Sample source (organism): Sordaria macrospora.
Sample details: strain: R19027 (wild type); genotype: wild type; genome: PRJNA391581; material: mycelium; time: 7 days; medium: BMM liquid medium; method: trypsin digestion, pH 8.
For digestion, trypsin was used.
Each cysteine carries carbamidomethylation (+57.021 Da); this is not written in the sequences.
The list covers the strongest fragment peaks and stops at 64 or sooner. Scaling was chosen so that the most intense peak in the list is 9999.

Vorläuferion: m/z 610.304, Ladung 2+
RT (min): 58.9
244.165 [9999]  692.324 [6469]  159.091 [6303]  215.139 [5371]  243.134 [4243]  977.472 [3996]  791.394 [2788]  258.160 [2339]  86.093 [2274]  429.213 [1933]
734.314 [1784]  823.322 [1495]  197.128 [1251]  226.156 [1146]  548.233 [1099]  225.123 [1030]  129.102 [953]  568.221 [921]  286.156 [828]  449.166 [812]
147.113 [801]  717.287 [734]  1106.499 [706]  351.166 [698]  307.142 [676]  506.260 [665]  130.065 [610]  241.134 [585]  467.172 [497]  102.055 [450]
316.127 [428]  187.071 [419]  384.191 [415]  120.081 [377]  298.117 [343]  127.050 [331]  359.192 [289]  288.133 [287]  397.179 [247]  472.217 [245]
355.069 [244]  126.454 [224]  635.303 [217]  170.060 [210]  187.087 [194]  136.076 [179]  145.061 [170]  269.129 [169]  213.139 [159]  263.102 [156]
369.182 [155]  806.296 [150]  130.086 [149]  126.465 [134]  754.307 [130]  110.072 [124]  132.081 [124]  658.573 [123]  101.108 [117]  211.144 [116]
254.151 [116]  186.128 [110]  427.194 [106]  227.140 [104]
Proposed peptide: IEWVGEFDPK (prob. 0.99)
Modifications: none | Chemical formula: C58H82N12O17 | Calculated monoisotopic mass: 1218.5921 Da | Bonds covered: 8 of 9 | Source protein: Rab GDP dissociation inhibitor (SMACR_01701, A0A8S9A132) | Location: 154-163 | Taxon: Sordaria macrospora | Cleavage: one end was not made by the enzyme | Residues the ladder does not order: I1-E2
Peak annotations:
immonium K 101.108
immonium E 102.055
immonium F 120.081
y1-H2O 129.102
y1-NH3 130.086
y1 147.113
immonium W 159.091
internal-GE 187.071
a2 215.139
b2-H2O 225.123
y2-H2O 226.156
y2-NH3 227.140
b2 243.134
y2 244.165
internal-WV-CO 258.160
internal-FD 263.102
internal-WV 286.156
internal-EW-CO 288.133
internal-EW-H2O 298.117
internal-EW 316.127
y3 359.192
b3 429.213
internal-GEFD 449.166
internal-EWVG 472.217
y4 506.260
y5 635.303
y6 692.324
y7 791.394
y8 977.472